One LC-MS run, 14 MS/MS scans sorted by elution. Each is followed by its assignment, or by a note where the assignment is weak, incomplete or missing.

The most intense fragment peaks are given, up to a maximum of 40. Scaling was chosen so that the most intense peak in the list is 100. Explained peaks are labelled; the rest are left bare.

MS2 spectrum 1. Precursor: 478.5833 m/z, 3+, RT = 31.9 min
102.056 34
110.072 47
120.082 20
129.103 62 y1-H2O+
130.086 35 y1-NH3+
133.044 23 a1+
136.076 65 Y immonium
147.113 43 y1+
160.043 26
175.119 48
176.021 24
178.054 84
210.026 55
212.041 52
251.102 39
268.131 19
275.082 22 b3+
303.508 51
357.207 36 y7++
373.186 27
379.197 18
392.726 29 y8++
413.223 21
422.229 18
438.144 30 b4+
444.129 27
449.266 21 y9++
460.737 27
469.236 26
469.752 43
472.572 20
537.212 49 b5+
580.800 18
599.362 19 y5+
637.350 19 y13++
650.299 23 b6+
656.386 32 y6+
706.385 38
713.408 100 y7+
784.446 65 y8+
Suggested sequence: C(cam)GGYVLAGGAQRPK
Assignment confidence: secure
Monoisotopic mass: 1432.7245 Da
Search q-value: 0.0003

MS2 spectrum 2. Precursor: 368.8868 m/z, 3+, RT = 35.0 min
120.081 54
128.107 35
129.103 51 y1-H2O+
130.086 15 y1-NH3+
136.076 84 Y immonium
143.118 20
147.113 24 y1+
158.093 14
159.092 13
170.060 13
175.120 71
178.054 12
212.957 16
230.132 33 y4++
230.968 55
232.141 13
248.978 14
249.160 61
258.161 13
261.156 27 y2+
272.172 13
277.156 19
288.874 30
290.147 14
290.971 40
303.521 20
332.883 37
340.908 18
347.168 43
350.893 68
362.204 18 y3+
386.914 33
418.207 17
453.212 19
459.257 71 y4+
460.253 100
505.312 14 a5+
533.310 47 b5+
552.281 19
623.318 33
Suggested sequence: GKLYAIPTNK
Assignment confidence: secure
Monoisotopic mass: 1103.6339 Da
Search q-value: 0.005

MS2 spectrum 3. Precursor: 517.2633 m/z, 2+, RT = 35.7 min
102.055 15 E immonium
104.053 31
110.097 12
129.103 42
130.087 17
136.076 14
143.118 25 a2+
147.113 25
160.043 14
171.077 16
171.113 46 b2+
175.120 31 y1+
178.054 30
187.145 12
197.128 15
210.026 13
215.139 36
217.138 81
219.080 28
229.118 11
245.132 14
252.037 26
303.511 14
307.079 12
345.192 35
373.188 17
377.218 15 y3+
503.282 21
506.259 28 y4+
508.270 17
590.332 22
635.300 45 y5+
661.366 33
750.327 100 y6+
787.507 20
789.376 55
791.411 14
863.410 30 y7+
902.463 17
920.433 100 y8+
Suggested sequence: LGLDEETTR
Assignment confidence: secure
Monoisotopic mass: 1032.5088 Da
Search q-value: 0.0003

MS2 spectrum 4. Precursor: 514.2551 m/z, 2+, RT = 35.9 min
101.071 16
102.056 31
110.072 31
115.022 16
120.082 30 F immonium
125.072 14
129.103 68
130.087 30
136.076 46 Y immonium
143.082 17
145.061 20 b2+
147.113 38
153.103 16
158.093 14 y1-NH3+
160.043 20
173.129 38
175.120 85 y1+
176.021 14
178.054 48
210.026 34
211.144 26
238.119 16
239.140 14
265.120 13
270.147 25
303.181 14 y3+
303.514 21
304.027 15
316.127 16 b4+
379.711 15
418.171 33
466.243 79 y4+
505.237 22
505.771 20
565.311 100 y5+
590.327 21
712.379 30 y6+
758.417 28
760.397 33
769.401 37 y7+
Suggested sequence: SGNGFVYAGR
Assignment confidence: secure
Monoisotopic mass: 1026.4883 Da
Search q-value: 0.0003

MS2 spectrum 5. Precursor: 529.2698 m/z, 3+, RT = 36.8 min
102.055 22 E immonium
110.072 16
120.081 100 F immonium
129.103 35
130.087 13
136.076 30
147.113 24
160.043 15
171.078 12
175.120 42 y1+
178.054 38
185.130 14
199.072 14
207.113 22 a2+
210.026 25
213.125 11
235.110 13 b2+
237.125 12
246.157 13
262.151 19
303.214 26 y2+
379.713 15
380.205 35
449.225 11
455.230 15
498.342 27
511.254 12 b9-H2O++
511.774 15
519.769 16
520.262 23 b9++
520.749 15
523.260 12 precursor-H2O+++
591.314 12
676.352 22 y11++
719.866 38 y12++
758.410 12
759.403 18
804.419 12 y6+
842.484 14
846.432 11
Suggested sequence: FSSDVFVEKEDKR
Assignment confidence: secure
Monoisotopic mass: 1584.7784 Da
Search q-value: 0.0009

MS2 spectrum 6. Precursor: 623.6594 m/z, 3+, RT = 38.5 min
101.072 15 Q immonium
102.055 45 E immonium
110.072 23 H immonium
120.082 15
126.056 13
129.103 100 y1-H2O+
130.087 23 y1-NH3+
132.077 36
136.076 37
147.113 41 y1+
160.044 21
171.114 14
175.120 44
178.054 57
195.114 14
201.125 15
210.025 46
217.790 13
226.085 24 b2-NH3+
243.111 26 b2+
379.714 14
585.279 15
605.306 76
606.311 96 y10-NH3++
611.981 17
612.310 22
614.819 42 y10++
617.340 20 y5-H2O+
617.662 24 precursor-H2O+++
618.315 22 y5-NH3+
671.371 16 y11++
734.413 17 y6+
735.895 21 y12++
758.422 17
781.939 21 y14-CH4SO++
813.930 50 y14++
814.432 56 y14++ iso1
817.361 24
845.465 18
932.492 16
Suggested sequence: NQGVEINDKHVEVM(ox)IK
Assignment confidence: probable
Monoisotopic mass: 1867.9462 Da
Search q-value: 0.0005

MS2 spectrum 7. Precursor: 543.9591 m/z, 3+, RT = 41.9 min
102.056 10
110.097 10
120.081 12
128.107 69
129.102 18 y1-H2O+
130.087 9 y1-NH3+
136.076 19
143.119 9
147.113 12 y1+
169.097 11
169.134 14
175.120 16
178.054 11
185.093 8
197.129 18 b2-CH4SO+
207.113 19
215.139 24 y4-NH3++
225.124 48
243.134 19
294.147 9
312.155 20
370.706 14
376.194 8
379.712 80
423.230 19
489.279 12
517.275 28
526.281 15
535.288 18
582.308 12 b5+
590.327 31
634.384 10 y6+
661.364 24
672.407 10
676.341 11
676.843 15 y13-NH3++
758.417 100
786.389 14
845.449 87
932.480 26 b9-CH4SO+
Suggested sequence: M(ox)IHLAPDTTSTIVSK
Assignment confidence: uncertain

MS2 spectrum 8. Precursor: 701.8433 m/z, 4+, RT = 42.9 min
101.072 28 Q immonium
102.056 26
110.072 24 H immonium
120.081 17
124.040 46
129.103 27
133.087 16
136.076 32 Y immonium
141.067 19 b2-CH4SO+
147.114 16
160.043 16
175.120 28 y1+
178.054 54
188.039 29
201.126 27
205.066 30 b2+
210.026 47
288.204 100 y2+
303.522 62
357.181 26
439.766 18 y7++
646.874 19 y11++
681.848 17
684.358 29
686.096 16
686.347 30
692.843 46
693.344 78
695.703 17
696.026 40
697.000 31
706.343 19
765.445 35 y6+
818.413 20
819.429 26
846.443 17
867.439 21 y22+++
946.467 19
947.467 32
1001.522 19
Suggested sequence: GM(ox)M(ox)TTIHSYTNDQSVLDLPHKDLR
Assignment confidence: probable
Monoisotopic mass: 2803.3269 Da
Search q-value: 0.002

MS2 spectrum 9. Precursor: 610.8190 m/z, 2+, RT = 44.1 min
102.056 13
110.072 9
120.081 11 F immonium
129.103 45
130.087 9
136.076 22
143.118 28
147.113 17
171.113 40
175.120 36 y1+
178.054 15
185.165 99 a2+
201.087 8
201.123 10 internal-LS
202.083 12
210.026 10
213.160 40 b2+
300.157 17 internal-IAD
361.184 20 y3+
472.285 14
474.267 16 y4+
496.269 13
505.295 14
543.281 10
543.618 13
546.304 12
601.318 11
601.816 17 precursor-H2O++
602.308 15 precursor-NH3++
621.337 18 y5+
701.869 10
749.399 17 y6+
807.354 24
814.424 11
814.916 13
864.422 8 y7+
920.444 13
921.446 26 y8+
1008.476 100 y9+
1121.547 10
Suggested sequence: VLSGDQFIADR
Assignment confidence: secure
Monoisotopic mass: 1219.6197 Da
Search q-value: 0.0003

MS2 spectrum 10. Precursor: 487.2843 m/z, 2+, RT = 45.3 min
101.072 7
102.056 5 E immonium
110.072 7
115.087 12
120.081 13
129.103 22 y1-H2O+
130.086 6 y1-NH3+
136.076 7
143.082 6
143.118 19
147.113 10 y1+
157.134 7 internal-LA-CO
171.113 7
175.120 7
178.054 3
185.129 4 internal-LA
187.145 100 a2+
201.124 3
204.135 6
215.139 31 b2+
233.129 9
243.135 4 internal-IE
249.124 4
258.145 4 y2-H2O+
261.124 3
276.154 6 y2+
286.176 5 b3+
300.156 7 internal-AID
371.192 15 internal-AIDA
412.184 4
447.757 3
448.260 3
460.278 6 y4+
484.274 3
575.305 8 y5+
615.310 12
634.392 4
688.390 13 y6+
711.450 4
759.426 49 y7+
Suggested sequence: TLAIDAIEK
Assignment confidence: secure
Monoisotopic mass: 972.5492 Da
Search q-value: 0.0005

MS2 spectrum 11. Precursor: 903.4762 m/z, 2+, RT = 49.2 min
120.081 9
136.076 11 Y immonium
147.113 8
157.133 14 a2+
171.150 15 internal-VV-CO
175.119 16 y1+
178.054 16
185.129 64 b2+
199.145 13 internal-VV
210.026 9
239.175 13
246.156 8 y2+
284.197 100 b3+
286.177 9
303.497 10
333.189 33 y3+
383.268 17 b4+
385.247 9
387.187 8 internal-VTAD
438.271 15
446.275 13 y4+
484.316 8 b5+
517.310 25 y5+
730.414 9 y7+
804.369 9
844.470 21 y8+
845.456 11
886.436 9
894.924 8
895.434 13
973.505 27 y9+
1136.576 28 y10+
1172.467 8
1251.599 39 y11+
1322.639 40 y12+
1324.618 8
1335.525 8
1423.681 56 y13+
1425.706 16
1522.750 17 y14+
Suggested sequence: ALVVTADYENNVALSAR
Assignment confidence: secure
Monoisotopic mass: 1804.9319 Da
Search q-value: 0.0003

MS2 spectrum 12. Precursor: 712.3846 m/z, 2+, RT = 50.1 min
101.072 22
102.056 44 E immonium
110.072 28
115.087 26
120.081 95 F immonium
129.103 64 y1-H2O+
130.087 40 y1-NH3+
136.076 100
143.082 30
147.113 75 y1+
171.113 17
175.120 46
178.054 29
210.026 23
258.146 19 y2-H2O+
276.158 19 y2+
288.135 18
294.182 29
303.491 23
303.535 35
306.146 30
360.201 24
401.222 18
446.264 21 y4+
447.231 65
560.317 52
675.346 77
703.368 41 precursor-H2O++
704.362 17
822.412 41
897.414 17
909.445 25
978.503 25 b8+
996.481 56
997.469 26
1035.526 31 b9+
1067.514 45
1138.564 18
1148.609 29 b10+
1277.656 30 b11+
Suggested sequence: FVRFELGEGLEK
Assignment confidence: probable
Monoisotopic mass: 1422.7507 Da
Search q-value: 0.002

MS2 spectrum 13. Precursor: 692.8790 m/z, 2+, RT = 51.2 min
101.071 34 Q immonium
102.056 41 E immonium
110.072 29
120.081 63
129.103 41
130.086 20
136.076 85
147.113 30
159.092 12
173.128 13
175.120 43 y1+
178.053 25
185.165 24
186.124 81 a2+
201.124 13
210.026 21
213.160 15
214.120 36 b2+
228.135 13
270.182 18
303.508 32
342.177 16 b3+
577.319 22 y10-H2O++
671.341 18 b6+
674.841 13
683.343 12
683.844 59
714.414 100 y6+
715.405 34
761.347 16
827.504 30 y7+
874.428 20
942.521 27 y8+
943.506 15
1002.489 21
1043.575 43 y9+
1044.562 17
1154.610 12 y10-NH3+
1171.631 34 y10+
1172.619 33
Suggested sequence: NVQTDIPESILR
Assignment confidence: secure
Monoisotopic mass: 1383.7358 Da
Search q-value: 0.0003

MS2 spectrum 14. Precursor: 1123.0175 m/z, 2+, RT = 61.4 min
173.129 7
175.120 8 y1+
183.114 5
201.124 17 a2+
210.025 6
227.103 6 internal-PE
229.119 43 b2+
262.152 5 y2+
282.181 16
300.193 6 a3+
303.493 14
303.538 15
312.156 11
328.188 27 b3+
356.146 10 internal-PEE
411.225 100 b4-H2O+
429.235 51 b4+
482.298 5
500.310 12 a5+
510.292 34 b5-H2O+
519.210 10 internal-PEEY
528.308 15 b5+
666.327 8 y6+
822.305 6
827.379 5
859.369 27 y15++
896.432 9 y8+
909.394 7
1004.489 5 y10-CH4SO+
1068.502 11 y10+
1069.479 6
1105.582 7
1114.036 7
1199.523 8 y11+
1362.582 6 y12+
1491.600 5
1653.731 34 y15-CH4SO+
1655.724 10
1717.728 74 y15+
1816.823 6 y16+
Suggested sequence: VEVTVPEEYMGDVMGM(ox)LSSR
Assignment confidence: probable
Monoisotopic mass: 2244.0112 Da
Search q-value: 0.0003

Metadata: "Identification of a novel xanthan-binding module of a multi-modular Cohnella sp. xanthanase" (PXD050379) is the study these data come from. organism=Cohnella sp. Sample details: strain: 56 VKM B-36720; genome: JAZDQE000000000; material: culture supernatant (secretome); extract: in-gel tryptic digest. Enzymatic digestion was performed using trypsin. Spectra were acquired by HCD fragmentation; the instrument was Q Exactive HF.